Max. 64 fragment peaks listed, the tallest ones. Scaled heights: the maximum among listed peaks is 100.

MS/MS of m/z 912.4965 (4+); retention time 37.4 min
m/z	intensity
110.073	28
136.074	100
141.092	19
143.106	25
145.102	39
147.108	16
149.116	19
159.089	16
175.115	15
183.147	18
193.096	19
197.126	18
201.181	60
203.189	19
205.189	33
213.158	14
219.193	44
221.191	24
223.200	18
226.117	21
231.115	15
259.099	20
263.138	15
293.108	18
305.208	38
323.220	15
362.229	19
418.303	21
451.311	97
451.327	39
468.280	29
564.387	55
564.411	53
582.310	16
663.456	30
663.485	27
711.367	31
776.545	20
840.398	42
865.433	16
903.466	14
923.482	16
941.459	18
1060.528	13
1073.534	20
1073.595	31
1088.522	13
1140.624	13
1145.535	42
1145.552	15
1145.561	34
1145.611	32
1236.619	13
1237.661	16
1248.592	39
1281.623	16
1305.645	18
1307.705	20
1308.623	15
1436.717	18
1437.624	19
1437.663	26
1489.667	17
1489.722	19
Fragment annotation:
136.074,immonium Y
451.311,y_1
468.280,b_1
564.411,y_2
582.310,b_2
711.367,b_3
776.545,y_4
840.398,b_4
941.459,b_5
1060.528,a_6
1088.522,b_6
1145.535,b_7
1145.611,b_14-H2O^2+
1308.623,b_8
1437.663,b_9
First choice: [iTRAQ8plex]-YNEETFGYEVPIK[iTRAQ8plex]EEGDYVLVLK[iTRAQ8plex]
Posterior probability: 99%
PTMs: an iTRAQ 8-plex tag on the N-terminus, an iTRAQ 8-plex tag on K13 and an iTRAQ 8-plex tag on K23
Elemental formula: C148[13C]21H260N35[15N]3O50
Theoretical neutral mass: 3645.9586 Da
Cleavages seen: 12 of 22
Precursor neutral mass: 3645.957 Da
Order not shown by the fragments: V10-V19, L20-V21

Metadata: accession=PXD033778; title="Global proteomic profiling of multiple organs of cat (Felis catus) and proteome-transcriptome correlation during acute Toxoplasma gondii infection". Derived from Felis catus. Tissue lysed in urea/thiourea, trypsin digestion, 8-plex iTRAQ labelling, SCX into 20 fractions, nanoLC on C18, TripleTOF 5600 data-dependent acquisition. Experimental condition: time: 7 days post-infection. enzyme=trypsin. The peptides were measured on TripleTOF 5600.